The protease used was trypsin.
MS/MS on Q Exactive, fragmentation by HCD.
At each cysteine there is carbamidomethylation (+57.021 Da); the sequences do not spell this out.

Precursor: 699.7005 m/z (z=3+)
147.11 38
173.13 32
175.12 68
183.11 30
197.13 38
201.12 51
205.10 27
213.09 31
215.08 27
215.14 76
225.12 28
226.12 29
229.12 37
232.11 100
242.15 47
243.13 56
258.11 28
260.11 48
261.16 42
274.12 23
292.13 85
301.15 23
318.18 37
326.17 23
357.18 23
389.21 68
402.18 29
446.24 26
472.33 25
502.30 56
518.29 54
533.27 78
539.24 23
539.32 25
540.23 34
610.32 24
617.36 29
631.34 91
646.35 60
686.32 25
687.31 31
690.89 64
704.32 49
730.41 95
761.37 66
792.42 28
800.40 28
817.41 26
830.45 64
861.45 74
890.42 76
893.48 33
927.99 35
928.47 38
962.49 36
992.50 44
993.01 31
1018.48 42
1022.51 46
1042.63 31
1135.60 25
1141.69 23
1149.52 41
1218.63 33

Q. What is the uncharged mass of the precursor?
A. Result 2096.080 Da; calc: (m/z − 1.00728) × 3.

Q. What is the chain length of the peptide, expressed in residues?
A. It contains 19 residues.

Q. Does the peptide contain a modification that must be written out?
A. No, nothing to report.

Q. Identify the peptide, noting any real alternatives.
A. IEGLEHLTELTMVELGANK [near certain, 99%]

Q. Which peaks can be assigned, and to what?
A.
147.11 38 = y1
173.13 32 = ?
175.12 68 = ?
183.11 30 = ?
197.13 38 = ?
201.12 51 = ?
205.10 27 = ?
213.09 31 = ?
215.08 27 = ?
215.14 76 = a2
225.12 28 = b2-H2O
226.12 29 = ?
229.12 37 = ?
232.11 100 = ?
242.15 47 = LGA internal
243.13 56 = b2
258.11 28 = ?
260.11 48 = ?
261.16 42 = y2
274.12 23 = ?
292.13 85 = ?
301.15 23 = ?
318.18 37 = ?
326.17 23 = ?
357.18 23 = ?
389.21 68 = y4
402.18 29 = ?
446.24 26 = ?
472.33 25 = ?
502.30 56 = y5
518.29 54 = ?
533.27 78 = ?
539.24 23 = ?
539.32 25 = ?
540.23 34 = ?
610.32 24 = ?
617.36 29 = ?
631.34 91 = y6
646.35 60 = ?
686.32 25 = ?
687.31 31 = ?
690.89 64 = ?
704.32 49 = ?
730.41 95 = y7
761.37 66 = ?
792.42 28 = b7
800.40 28 = ?
817.41 26 = ?
830.45 64 = ?
861.45 74 = y8
890.42 76 = ?
893.48 33 = b8
927.99 35 = y17^2+
928.47 38 = ?
962.49 36 = y9
992.50 44 = y18^2+
993.01 31 = ?
1018.48 42 = ?
1022.51 46 = b9
1042.63 31 = ?
1135.60 25 = b10
1141.69 23 = ?
1149.52 41 = ?
1218.63 33 = b11-H2O

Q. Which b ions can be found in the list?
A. b2, b7, b8, b9 and b10.